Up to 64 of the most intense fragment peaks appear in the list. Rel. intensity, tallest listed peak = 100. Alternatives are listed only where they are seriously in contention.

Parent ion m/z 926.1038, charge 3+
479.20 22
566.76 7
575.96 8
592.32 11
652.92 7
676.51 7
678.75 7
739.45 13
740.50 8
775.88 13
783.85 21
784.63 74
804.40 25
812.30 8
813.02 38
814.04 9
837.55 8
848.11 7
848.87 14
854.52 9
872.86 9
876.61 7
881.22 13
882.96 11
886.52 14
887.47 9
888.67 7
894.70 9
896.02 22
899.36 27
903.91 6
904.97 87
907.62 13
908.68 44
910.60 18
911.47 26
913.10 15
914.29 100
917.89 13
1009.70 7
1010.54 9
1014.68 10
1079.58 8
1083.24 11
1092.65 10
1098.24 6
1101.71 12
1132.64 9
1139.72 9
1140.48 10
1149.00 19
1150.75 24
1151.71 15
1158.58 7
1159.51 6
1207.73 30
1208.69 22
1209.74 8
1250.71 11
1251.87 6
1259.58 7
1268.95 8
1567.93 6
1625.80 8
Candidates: no peptide assigned
Observed mass: 2775.290 Da

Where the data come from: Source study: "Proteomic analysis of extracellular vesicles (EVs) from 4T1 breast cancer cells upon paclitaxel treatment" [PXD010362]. The sample was obtained from Mus musculus. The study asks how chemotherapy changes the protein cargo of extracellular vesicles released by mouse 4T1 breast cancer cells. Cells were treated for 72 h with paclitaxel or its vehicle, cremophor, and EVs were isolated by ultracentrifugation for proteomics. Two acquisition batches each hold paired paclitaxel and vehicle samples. What were the spectra measured on? LTQ Orbitrap Elite. Fragment m/z values are accurate only to about 0.5.